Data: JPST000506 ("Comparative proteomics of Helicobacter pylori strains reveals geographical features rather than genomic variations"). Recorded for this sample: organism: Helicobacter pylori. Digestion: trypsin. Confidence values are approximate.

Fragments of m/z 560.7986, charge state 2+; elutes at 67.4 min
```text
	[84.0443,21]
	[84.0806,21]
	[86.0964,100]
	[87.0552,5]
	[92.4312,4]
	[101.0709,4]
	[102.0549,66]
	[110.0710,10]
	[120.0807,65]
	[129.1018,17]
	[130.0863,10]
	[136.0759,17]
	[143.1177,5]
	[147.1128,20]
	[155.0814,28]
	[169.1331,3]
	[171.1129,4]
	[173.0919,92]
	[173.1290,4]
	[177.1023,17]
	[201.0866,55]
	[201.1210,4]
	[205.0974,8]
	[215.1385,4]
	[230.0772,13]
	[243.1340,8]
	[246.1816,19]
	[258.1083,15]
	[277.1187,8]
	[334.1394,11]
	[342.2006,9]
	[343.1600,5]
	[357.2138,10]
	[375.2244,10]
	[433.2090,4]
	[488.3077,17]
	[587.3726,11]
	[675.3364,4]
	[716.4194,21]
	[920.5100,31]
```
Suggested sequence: AEGFEVLEVK (very high, 99%)
PTMs: none
Molecular formula: C51H81N11O17
Matched intensity: 86%
Backbone bonds with an ion: 8 of 9
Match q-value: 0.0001
Protein match: Ketol-acid reductoisomerase (NADP(+)) (ilvC, A0AAE7PIF1)
Assigned peaks: 86.0964 (imm(L/I)) | 173.0919 (a2+) | 102.0549 (imm(E)) | 120.0807 (imm(F)) | 201.0866 (b2+) | 920.5100 (y8+) | 84.0443 (imm(E-H2O)) | 84.0806 (imm(K-NH3)) | 716.4194 (y6+) | 147.1128 (y1+) | 246.1816 (y2+) | 177.1023 (internal GF-CO) | 488.3077 (y4+) | 129.1018 (y1-H2O+) | 258.1083 (b3+) | 587.3726 (y5+) | 334.1394 (internal EGF) | 130.0863 (y1-NH3+) | 357.2138 (y3-H2O+) | 375.2244 (y3+) | 342.2006 (internal EVL) | 243.1340 (internal LE) | 205.0974 (internal GF) | 277.1187 (internal FE) | 433.2090 (internal GFEV) | 215.1385 (internal LE-CO)